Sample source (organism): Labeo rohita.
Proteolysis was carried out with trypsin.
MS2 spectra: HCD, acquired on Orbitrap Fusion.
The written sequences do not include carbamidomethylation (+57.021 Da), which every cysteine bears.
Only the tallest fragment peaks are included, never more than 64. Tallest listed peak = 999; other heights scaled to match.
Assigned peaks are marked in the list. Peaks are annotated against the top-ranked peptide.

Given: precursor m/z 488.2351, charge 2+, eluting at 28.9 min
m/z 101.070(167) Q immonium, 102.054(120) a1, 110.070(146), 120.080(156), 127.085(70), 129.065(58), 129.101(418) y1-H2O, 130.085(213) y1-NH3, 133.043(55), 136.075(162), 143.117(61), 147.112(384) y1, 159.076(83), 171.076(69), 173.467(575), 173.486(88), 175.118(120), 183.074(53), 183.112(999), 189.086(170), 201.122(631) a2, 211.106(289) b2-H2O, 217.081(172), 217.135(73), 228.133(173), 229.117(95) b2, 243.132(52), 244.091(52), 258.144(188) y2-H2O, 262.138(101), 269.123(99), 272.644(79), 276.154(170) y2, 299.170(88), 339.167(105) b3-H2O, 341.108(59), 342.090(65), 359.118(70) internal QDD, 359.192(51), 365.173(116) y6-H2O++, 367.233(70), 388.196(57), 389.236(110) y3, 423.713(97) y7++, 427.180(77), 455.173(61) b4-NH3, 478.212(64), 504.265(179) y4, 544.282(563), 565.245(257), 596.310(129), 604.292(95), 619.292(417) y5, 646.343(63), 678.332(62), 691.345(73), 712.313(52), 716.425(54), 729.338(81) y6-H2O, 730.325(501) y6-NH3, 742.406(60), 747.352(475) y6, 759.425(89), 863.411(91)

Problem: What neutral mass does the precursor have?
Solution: In daltons, 974.456, from (m/z − 1.00728) × 2.

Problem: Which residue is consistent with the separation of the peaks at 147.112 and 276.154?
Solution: Here the gap is 129.042, a match for glutamate (E) with its residue mass of 129.043.

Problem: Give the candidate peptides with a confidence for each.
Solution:
- EVQDDLEK (confidence 0.99)

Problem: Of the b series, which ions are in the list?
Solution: b2.

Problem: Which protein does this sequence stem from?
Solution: Ezrin (H4Q32_011304, A0ABQ8LWB2), residues 438 to 445.